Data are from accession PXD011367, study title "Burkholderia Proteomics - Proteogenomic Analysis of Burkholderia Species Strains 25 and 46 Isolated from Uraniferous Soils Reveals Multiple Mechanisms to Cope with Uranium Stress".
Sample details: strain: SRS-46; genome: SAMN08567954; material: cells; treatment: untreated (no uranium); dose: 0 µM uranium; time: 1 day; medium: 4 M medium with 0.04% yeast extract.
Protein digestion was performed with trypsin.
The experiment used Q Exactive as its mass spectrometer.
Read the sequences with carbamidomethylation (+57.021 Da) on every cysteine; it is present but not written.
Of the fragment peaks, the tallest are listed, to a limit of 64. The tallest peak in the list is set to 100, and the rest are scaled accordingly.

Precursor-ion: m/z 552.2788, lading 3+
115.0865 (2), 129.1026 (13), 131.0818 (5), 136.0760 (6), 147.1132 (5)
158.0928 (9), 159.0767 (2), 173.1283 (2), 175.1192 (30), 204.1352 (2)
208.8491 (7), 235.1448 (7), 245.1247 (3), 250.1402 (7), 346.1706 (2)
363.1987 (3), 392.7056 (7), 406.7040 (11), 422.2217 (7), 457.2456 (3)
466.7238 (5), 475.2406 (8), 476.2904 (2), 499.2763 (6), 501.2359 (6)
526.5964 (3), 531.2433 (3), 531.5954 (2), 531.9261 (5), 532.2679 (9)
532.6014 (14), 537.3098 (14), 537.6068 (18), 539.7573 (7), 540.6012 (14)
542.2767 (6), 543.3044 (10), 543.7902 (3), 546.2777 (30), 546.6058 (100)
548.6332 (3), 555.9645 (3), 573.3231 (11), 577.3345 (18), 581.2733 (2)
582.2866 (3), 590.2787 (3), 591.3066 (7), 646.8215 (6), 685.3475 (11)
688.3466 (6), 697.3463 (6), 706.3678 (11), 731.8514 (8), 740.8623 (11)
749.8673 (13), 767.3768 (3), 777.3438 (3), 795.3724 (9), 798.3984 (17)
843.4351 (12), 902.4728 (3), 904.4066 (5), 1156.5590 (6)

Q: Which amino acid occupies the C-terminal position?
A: Arginine [R].

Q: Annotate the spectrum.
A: 175.1192 -> y(1), 363.1987 -> y(3), 476.2904 -> y(4), 577.3345 -> y(5), 706.3678 -> y(6), 843.4351 -> y(7), 422.2217 -> y(7) 2+, 1156.5590 -> y(10), 685.3475 -> y(12) 2+, 749.8673 -> y(13) 2+, 499.2763 -> b(4), 250.1402 -> b(4) 2+, 406.7040 -> b(7) 2+, 475.2406 -> b(8) 2+, 539.7573 -> b(9) 2+, 590.2787 -> b(10) 2+, 646.8215 -> b(11) 2+, 697.3463 -> b(12) 2+, 740.8623 -> b(13) 2+, 158.0928 -> y(1)-NH3, 245.1247 -> y(2)-NH3, 346.1706 -> y(3)-NH3, 795.3724 -> b(7)-NH3, 466.7238 -> b(8)-NH3 2+, 531.2433 -> b(9)-NH3 2+, 581.2733 -> b(10)-H2O 2+, 688.3466 -> b(12)-H2O 2+, 731.8514 -> b(13)-H2O 2+, 546.2777 -> precursor-H2O 3+, 546.6058 -> precursor-NH3 3+

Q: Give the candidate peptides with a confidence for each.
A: REGRPSEHETLTSR, confident

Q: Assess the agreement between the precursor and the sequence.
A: Calculated m/z 552.2800 implies an error of -2.2 ppm.